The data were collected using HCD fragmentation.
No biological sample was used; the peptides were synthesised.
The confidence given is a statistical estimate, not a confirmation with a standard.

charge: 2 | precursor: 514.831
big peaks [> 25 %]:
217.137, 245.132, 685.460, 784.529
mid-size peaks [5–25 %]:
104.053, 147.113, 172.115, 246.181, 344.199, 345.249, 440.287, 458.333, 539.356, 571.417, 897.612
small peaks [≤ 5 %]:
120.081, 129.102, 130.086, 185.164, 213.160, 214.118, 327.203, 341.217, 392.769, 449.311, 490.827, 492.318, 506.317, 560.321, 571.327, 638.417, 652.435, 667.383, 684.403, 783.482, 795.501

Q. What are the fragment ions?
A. 147.113: y1+; 246.181: y2+; 345.249: y3+; 458.333: y4+; 571.417: y5+; 685.460: y6+; 784.529: y7+; 392.769: y7++; 897.612: y8+; 449.311: y8++; 245.132: b2+; 344.199: b3+; 571.327: b5+; 783.482: b7+; 129.102: y1-H2O+; 130.086: y1-NH3+; 667.383: b6-NH3+; 217.137: a2+; 506.317: p-NH3++; 185.164: LV-CO internal; 213.160: LV internal; 214.118: VN internal; 327.203: LVN internal; 341.217: NLL internal; 440.287: LVNL internal; 104.053: Imm-M

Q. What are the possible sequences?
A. {"MLVNLLVVK": "very high, 99%"}

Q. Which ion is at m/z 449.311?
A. The peak at m/z 449.311 belongs to y8++, i.e. the last 8 residues (LVNLLVVK), charge 2+.

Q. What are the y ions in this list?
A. y1, y2, y3, y4, y5, y6, y7 and y8.

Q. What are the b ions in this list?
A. b2, b3, b5 and b7.